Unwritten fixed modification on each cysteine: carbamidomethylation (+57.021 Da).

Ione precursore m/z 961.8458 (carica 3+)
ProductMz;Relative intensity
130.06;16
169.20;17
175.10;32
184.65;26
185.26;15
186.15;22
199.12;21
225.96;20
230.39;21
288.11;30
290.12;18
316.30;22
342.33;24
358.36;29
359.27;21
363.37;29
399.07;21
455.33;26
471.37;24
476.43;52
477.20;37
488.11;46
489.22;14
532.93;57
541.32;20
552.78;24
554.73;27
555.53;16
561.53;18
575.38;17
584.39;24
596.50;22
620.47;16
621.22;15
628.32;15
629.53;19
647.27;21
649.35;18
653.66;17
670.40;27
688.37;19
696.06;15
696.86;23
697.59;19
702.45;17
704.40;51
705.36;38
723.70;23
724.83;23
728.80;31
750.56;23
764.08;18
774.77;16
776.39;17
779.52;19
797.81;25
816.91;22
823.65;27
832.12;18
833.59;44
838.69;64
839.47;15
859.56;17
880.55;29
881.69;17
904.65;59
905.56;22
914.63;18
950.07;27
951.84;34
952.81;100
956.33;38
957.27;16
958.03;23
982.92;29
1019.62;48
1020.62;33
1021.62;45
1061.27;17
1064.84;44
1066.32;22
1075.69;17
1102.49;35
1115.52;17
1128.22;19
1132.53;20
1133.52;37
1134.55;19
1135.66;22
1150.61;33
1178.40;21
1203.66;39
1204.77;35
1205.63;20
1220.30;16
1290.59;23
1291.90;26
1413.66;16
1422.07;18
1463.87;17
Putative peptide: AILKDSPILLLDEATSALDAESEEAIR
Match confidence: high, 99%
PTMs: none
Molecular formula: C125H211N31O46
Calculated mass: 2882.5124 Da
Explained intensity: 34%
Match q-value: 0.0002
Precursor neutral mass: 2882.516 Da
Order taken from the database: A1-I2, L3-D5, L11-D12, A14-T15, S22-I26
Ion assignments:
ion	m/z
y1	175.10
b2	185.26
y3-NH3	342.33
b7^2+	363.37
y4-NH3	471.37
b9^2+	476.43
b10^2+	532.93
b5	541.32
b6	628.32
b12^2+	647.27
y6	704.40
b15^2+	797.81
y7	833.59
b8	838.69
y8	904.65
y8 13C	905.56
b9	951.84
precursor-H2O^3+	956.33
y9	1019.62
y9 13C	1020.62
b10	1064.84
y10	1132.53
y11	1203.66
y11 13C	1204.77
y12 or b25-NH3^2+	1290.59
b13	1422.07

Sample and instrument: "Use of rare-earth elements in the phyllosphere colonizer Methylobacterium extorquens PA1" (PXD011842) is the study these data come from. The material is from Methylorubrum extorquens PA1. The sample: strain: PA1; material: bacterial cells. Proteolytic enzyme: trypsin. Instrument used: Orbitrap Fusion. Fragmentation used: HCD. Fragments were measured at unit resolution, so match them within 0.5 m/z.